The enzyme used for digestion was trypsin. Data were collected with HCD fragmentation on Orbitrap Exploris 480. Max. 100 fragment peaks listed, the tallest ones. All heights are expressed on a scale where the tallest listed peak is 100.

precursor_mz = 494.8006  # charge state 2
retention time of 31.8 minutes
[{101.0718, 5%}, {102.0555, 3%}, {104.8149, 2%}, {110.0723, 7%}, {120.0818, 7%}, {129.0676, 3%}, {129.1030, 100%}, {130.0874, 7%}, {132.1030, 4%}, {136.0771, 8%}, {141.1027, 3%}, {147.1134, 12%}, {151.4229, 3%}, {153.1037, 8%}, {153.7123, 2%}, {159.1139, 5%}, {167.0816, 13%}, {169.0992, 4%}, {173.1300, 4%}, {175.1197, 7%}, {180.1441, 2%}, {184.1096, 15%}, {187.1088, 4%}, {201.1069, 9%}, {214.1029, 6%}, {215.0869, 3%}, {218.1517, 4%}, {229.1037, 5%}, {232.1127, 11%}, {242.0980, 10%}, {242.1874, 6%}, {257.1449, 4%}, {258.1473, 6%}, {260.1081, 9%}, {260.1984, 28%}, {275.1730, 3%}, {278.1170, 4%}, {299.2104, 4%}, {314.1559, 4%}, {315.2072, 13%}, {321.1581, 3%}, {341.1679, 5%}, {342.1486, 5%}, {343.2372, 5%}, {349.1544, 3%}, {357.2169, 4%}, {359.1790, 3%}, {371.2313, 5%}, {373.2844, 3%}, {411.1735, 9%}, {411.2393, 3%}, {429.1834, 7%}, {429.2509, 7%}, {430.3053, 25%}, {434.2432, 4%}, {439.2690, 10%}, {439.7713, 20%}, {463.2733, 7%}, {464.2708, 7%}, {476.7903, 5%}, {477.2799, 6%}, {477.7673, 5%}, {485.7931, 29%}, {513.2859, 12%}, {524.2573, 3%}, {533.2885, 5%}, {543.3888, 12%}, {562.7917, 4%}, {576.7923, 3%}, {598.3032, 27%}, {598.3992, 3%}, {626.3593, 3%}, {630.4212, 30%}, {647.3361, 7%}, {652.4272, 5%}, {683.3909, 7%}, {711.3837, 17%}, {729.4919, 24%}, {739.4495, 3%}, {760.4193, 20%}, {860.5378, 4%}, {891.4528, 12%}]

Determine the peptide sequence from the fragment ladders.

For precursor m/z 494.8006 and charge 2+: neutral mass 987.587 Da.

Beginning at water plus a proton (19.018), read the y ions from the C-terminus:
y1 132.1030: +113.0852 = L/I
y2 260.1984: +128.0954 = K
y3 373.2844: +113.0860 = L/I
y4 430.3053: +57.0209 = G
y5 543.3888: +113.0835 = L/I
y6 630.4212: +87.0324 = S
y7 729.4919: +99.0707 = V
y8 860.5378: +131.0459 = M
Subtract the last y ion from the whole peptide (MH+): 128.06 = Q

Beginning at a proton (1.007), read the b ions from the N-terminus:
b2 260.1081: +259.1008 = a mass that would fit C + R, or M + Q
b3 359.1790: +99.0709 = V

Record: peptide QMVSLGLKL, matched; mass 987.579 Da, calculated. Note that the steps do not separate L from I.

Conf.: 0.99
Peaks accounted for: 630.4212 y6, 485.7931 prec-H2O^2, 260.1984 y2, 598.3032 b6-H2O, 430.3053 y4, 729.4919 y7, 711.3837 b7-H2O, 543.3888 y5, 232.1127 a2, 242.0980 b2-H2O, 260.1081 b2, 429.2509 b8^2, 429.1834 b4-NH3, 242.1874 y2-H2O, 258.1473 internal SLG, 371.2313 internal SLGL, 342.1486 b3-NH3, 341.1679 b3-H2O, 101.0718 a1, 132.1030 y1, 299.2104 internal GLK, 860.5378 y8, 357.2169 internal VSLG, 373.2844 y3, 359.1790 b3